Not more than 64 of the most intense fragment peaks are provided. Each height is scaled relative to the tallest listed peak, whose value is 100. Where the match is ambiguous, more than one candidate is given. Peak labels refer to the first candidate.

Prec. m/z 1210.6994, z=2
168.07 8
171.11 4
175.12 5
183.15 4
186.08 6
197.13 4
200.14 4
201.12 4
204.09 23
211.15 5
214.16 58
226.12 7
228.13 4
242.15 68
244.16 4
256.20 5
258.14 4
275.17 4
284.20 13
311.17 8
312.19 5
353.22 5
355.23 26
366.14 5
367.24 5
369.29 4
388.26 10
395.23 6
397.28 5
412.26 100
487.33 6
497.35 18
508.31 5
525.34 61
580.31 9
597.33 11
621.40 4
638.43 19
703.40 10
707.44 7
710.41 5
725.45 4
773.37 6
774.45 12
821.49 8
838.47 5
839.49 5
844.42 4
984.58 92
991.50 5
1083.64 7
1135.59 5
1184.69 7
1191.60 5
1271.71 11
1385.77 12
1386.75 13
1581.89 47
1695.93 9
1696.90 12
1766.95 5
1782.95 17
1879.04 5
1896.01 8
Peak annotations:
- 275.17: y2
- 388.26: y3
- 487.33: y4
- 703.40: y6
- 774.45: y7
- 984.58: y9
- 1083.64: y10
- 1184.69: y11
- 1271.71: y12
- 1385.77: y13
- 1581.89: y15
- 1695.93: y16
- 1782.95: y17
- 242.15: b2
- 355.23: b3
- 412.26: b4
- 525.34: b5
- 638.43: b6
- 725.45: b7
- 839.49: b8
- 258.14: y2-NH3
- 1879.04: y18-NH3
- 707.44: b7-H2O
- 821.49: b8-H2O
- 214.16: a2
- 497.35: a5
- 171.11: int. IG
- 183.15: int. PI-CO
- 197.13: int. PV
- 201.12: int. IS
- 211.15: int. PI
- 284.20: int. IIG
- 311.17: int. NPV
- 397.28: int. IIGI
- 597.33: int. PIASEV
Peptide: (cam)-AIIGIISNPVNSTVPIASEVLQK
Reliability: favoured
Competing matches: n/a
Observed mass: 2419.384 Da

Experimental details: Proteins were digested with trypsin. Spectrometer: Q Exactive HF.